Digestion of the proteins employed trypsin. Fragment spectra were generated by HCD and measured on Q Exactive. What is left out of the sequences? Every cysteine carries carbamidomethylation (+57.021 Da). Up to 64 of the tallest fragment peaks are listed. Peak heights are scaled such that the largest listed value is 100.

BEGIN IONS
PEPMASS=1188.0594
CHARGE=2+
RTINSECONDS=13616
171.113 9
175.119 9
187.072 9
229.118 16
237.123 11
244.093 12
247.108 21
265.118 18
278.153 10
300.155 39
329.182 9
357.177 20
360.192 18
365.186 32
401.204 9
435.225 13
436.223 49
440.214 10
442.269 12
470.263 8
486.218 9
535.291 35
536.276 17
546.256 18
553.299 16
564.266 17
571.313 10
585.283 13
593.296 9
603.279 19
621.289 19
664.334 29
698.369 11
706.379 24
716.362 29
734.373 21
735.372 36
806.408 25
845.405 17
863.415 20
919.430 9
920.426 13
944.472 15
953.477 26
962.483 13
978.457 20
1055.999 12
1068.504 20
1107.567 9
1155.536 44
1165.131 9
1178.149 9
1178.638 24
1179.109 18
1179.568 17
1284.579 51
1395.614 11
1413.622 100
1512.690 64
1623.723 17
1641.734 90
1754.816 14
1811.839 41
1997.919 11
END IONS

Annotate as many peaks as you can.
{"int LG": 171.113, "int GE": 187.072, "int EV": 229.118, "a2": 237.123, "int GEG": 244.093, "b2-18": 247.108, "b2": 265.118, "y2": 278.153, "int LGE": 300.155, "int LGEG": 357.177, "b3-18": 360.192, "y3": 365.186, "int TLGE": 401.204, "b4": 435.225, "y4": 436.223, "y5": 535.291, "a5": 536.276, "b5-18": 546.256, "b5": 564.266, "a6": 593.296, "b6-18": 603.279, "b6": 621.289, "y6": 664.334, "a7": 706.379, "b7-18": 716.362, "b7": 734.373, "y7": 735.372, "y8": 806.408, "b8-18": 845.405, "b8": 863.415, "b9-18": 944.472, "y9": 953.477, "b9": 962.483, "y20^2": 1055.999, "y10": 1068.504, "y11": 1155.536, "y12": 1284.579, "y13-18": 1395.614, "y13": 1413.622, "y14": 1512.690, "y15-18": 1623.723, "y15": 1641.734, "y16": 1754.816, "y17": 1811.839, "y19": 1997.919}

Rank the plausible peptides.
YTLGEGIEVEESDFAAEVASMK (confidence 0.99)

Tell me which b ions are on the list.
b2, b4, b5, b6, b7, b8 and b9.

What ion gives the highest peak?
Peak m/z 1413.622 -> y13: the last 13 residues (EESDFAAEVASMK), charge 1+.

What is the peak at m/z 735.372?
The m/z 735.372 peak is y7, meaning the last 7 residues (AEVASMK), charge 1+.